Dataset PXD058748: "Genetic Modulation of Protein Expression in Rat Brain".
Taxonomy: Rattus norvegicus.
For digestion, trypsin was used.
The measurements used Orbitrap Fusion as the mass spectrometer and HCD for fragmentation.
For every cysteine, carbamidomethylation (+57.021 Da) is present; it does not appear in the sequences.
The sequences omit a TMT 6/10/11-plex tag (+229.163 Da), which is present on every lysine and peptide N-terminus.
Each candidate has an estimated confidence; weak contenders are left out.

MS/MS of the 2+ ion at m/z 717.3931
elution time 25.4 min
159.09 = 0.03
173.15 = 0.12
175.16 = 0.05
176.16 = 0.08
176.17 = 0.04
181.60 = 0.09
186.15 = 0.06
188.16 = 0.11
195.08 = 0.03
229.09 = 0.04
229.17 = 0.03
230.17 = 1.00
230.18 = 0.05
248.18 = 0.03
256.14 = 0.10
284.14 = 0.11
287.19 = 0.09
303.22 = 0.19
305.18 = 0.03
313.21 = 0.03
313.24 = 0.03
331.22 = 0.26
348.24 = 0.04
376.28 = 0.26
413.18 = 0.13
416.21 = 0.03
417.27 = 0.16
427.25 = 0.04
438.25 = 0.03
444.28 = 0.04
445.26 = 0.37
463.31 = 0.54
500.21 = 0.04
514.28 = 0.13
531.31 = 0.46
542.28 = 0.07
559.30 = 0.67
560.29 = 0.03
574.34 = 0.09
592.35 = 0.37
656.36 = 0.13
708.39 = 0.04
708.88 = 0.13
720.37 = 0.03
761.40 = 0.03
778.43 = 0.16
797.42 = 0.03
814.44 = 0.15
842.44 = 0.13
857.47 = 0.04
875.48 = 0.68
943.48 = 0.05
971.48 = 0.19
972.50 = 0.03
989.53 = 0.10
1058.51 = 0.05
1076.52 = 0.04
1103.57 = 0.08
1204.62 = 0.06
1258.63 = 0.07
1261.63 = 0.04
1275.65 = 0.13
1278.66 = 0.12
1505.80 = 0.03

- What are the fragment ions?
  159.09 [imm(W)], 229.09 [NN internal], 230.17 [intact tag], 256.14 [PW-CO internal], 284.14 [PW internal], 303.22 [a1], 331.22 [b1], 376.28 [y1], 413.18 [PWE internal], 417.27 [a2], 427.25 [b2-H2O], 438.25 [y5++], 445.26 [b2], 463.31 [y2], 500.21 [PWES internal], 531.31 [a3], 542.28 [b3-NH3], 559.30 [b3], 574.34 [y3-H2O], 592.35 [y3], 656.36 [b4], 708.39 [p-H2O++], 708.88 [p-NH3++], 761.40 [y4-NH3], 778.43 [y4], 814.44 [a5], 842.44 [b5], 857.47 [y5-H2O], 875.48 [y5], 943.48 [a6], 971.48 [b6], 972.50 [y6-NH3], 989.53 [y6], 1058.51 [b7], 1103.57 [y7]

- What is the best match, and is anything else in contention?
  TNNPWESK - very high, 99%

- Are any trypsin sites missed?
  None were missed.